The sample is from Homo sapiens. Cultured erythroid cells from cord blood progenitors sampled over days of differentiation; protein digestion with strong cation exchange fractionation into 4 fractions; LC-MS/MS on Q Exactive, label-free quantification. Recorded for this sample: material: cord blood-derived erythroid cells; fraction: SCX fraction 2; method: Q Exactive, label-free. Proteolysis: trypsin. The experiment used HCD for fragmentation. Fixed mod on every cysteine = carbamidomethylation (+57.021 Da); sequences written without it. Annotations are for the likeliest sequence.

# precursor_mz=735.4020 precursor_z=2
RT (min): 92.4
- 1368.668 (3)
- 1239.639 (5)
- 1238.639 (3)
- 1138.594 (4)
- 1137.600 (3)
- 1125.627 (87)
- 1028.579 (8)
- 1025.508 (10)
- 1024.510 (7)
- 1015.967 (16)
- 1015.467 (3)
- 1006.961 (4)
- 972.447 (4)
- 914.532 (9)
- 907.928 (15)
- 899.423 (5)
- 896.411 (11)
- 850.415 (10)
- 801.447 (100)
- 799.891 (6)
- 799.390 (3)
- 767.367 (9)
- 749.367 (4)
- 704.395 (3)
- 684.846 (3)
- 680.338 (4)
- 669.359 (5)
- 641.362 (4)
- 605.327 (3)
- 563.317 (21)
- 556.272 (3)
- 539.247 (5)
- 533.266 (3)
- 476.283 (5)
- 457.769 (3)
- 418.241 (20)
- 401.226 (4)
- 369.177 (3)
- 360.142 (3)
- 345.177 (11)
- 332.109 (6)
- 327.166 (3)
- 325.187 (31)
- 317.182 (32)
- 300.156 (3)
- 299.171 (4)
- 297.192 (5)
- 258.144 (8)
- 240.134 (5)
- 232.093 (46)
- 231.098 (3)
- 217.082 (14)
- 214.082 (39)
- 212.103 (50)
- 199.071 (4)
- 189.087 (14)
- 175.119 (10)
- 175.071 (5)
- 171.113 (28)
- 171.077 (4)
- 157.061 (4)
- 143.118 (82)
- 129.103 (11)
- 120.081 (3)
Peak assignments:
* 175.119 = y1
* 476.283 = y4
* 605.327 = y5
* 704.395 = y6
* 801.447 = y7
* 401.226 = y7 2+
* 914.532 = y8
* 457.769 = y8 2+
* 1028.579 = y9
* 1125.627 = y10
* 563.317 = y10 2+
* 175.071 = b2
* 232.093 = b3
* 345.177 = b4
* 556.272 = b6
* 669.359 = b7
* 157.061 = b2-H2O
* 214.082 = b3-H2O
* 327.166 = b4-H2O
* 539.247 = b6-NH3
* 317.182 = a4
* 641.362 = a7
* 143.118 = int(GL-CO)
* 171.113 = int(GL)
* 212.103 = int(PN)
* 231.098 = int(Q[Deamidated]T)
* 240.134 = int(SGL-H2O)
* 258.144 = int(SGL)
* 325.187 = int(LPN)
Rank 1: SSGLPNIPVQ[Deamidated]TISR, probability 99%
Mods: deamidation on Q10 | Calculated mass: 1468.7886 Da | Mass error: +0.6 ppm | Protein: Transferrin receptor protein 1 (TFRC, P02786) | Protein positions: 326-339